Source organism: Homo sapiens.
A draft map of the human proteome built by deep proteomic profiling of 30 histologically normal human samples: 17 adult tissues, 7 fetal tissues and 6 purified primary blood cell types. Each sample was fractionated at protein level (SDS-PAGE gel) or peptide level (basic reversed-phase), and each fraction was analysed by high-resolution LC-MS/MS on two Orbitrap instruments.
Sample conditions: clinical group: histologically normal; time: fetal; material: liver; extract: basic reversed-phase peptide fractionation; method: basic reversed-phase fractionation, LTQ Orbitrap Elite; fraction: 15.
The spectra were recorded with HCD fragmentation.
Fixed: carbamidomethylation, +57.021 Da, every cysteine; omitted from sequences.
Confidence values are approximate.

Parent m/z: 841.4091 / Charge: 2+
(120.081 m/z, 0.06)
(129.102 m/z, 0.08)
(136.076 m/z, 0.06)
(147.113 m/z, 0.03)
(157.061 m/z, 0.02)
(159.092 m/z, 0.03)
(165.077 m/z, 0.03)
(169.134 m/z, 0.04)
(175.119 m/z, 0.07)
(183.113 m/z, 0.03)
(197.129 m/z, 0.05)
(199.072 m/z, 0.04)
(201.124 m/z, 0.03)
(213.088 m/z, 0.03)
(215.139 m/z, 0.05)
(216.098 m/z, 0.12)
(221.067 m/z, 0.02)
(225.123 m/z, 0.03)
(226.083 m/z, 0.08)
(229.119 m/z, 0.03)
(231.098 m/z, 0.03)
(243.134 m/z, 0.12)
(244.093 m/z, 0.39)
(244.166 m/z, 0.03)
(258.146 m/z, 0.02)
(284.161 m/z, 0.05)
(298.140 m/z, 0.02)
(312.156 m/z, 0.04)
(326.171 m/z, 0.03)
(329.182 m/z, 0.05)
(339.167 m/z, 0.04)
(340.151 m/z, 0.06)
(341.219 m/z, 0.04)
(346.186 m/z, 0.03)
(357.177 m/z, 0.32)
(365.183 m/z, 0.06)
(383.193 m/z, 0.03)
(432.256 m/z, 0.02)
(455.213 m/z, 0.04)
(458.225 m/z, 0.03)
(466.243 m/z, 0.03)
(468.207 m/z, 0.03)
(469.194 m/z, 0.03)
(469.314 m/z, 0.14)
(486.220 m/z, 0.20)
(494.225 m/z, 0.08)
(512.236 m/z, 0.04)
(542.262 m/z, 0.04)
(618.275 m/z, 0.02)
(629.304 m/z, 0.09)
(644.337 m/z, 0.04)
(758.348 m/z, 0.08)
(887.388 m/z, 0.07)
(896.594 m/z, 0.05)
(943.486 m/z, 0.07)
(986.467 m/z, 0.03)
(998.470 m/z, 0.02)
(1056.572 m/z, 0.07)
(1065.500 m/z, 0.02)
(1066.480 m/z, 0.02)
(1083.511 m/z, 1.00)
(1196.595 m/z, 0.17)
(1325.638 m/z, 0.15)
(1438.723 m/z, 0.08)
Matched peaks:
mz,ion
175.119,y_1 +R
466.243,y_4 +SFG
629.304,y_5 +Y
758.348,y_6 +E
887.388,y_7 +E
986.467,y_8 +V
1083.511,y_9 +P
542.262,y_9^2
1196.595,y_10 +I
1325.638,y_11 +E
1438.723,y_12 +L
244.093,b_2 +NE
357.177,b_3 +L
486.220,b_4 +E
1065.500,y_9-18
1066.480,y_9-17
226.083,b_2-18
339.167,b_3-18
340.151,b_3-17
468.207,b_4-18
469.194,b_4-17
216.098,a_2
329.182,a_3
458.225,a_4
169.134,int(PV-28)
197.129,int(PV)
201.124,int(VE-28)
215.139,int(EL-28)
225.123,int(EL-18)
229.119,int(VE)
243.134,int(EL)
326.171,int(PVE)
455.213,int(PVEE)
618.275,int(PVEEY)
120.081,imm. F
136.076,imm. Y
Ranking:
1) NELEIPVEEYSFGR (prob. 99%)
Calculated mass: 1680.7995 Da | Precursor mass error: +2.5 ppm | Neutral mass: 1680.804 Da | Order not shown by the fragments: N1-E2, S11-G13